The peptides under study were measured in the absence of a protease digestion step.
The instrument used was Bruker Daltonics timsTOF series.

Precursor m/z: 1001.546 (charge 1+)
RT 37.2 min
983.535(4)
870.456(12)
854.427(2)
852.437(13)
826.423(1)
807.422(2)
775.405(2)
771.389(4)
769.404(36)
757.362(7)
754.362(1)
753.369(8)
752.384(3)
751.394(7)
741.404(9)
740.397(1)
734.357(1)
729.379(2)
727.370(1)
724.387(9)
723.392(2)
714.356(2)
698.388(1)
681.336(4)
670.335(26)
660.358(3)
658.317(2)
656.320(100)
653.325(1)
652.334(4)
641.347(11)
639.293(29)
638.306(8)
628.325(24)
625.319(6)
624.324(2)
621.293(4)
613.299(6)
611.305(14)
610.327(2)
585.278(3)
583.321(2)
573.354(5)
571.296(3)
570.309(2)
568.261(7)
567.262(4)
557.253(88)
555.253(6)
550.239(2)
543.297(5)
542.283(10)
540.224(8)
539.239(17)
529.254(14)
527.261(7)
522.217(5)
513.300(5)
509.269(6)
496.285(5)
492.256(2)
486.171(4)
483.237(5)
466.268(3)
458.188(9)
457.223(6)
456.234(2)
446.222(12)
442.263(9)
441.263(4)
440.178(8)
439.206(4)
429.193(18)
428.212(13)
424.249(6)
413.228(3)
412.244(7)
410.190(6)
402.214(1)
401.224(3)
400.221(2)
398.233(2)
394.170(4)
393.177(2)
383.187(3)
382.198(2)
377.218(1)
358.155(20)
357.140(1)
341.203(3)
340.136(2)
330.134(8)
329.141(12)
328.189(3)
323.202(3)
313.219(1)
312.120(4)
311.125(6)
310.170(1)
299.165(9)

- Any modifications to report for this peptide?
  No.

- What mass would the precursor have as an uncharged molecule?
  1000.539 Da, from (m/z − 1.00728) × 1.

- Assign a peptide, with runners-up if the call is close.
  VEEAQVITL
Estimated confidence: confident, 99%
Alternative assignments: nothing close

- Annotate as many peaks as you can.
  573.354 -> y5 | 358.155 -> b3 | 429.193 -> b4 | 557.253 -> b5 | 656.320 -> b6 | 769.404 -> b7 | 870.456 -> b8 | 539.239 -> b5-H2O | 540.224 -> b5-NH3 | 638.306 -> b6-H2O | 639.293 -> b6-NH3 | 751.394 -> b7-H2O | 752.384 -> b7-NH3 | 852.437 -> b8-H2O | 529.254 -> a5 | 628.325 -> a6 | 741.404 -> a7 | 983.535 -> parent-H2O | 299.165 -> AQV internal | 329.141 -> EAQ internal | 428.212 -> EAQV internal | 442.263 -> QVIT internal | 458.188 -> EEAQ internal

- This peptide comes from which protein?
  GA-binding protein alpha chain (GABPA, Q06546), residues 138 to 146.